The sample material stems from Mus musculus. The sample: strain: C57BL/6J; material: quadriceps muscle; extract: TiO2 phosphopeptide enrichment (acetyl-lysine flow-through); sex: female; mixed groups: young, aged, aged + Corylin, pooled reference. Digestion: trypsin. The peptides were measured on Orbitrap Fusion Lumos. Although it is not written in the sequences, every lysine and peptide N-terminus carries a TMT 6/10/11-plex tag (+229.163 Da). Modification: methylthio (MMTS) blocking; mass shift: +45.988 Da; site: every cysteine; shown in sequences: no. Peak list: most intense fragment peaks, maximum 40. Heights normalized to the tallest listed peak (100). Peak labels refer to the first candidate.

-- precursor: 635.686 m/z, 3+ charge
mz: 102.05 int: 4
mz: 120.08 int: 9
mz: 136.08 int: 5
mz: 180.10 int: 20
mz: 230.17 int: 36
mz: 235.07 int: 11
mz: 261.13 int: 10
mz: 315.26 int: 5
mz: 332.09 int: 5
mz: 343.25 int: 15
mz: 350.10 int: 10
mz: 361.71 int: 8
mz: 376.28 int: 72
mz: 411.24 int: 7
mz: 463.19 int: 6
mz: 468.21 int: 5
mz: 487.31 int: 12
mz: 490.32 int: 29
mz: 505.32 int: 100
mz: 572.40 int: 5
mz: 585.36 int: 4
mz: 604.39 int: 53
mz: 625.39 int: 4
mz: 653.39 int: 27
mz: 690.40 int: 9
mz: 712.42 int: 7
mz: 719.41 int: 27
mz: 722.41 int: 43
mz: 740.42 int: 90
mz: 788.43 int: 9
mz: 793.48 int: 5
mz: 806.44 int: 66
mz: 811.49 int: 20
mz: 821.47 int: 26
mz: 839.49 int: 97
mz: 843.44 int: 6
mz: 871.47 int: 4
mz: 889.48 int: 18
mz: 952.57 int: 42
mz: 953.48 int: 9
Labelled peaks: [(376.28, "y1"), (505.32, "y2"), (604.39, "y3"), (719.41, "y4"), (806.44, "y5"), (953.48, "y6"), (343.25, "b1"), (490.32, "b2"), (653.39, "b3"), (740.42, "b4"), (839.49, "b5"), (952.57, "b6"), (487.31, "y2-H2O"), (788.43, "y5-H2O"), (889.48, "y6-CH4SO"), (722.41, "b4-H2O"), (821.47, "b5-H2O"), (315.26, "a1"), (625.39, "a3"), (712.42, "a4"), (811.49, "a5"), (235.07, "M[Oxidation]S internal"), (261.13, "LM[Oxidation] internal"), (332.09, "M[Oxidation]SD-H2O internal"), (350.10, "M[Oxidation]SD internal"), (463.19, "LM[Oxidation]SD internal"), (102.05, "imm E"), (120.08, "imm F"), (136.08, "imm Y"), (230.17, "cleaved tag")]
Plausible peptides:
- LFYSVLM[Oxidation]SDVEK	99%
Modifications: oxidation on M7
Molecular formula: C82[13C]8H143N15[15N]2O25S
Theoretical neutral mass: 1904.0371 Da
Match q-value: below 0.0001
Protein: NADP-dependent malic enzyme (Me1, P06801)
Position in protein: 85-96
Organism: Mus musculus
Neutral mass: 1904.036 Da
Order taken from the database: none